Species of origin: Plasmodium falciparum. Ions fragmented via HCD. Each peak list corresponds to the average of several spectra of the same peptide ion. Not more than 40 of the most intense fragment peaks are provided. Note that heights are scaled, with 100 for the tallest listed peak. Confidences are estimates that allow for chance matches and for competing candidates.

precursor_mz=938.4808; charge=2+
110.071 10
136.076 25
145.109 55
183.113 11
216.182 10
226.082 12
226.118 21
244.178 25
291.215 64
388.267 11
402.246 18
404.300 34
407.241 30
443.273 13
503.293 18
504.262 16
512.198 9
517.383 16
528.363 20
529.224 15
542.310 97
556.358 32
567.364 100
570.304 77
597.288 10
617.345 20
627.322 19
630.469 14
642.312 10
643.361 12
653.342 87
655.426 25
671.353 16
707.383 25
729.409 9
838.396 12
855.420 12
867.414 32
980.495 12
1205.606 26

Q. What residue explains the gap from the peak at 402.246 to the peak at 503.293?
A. The gap is 101.047, which matches threonine (T), residue mass 101.048.

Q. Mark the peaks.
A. 402.246 (y3 +INR) | 503.293 (y4 +T) | 707.383 (y6 +GF) | 867.414 (y7 +C(cam)) | 980.495 (y8 +I) | 1205.606 (y10 +PQ) | 244.178 (b1 +(itraq4)-V) | 407.241 (b2 +Y) | 570.304 (b3 +Y) | 671.353 (b4 +T) | 653.342 (b4-H2O) | 216.182 (a1) | 542.310 (a3) | 643.361 (a4) | 226.118 (internal PQ) | 136.076 (immonium Y) | 145.109 (whole tag)

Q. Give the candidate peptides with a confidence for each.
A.
#1 (itraq4)-VYYTPQIC(cam)GFTINR 0.99

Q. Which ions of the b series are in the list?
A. b1, b2, b3 and b4.

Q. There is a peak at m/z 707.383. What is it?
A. For m/z 707.383, the assignment is y6: the last 6 residues (GFTINR), charge 1+.

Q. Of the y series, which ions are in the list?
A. y3, y4, y6, y7, y8 and y10.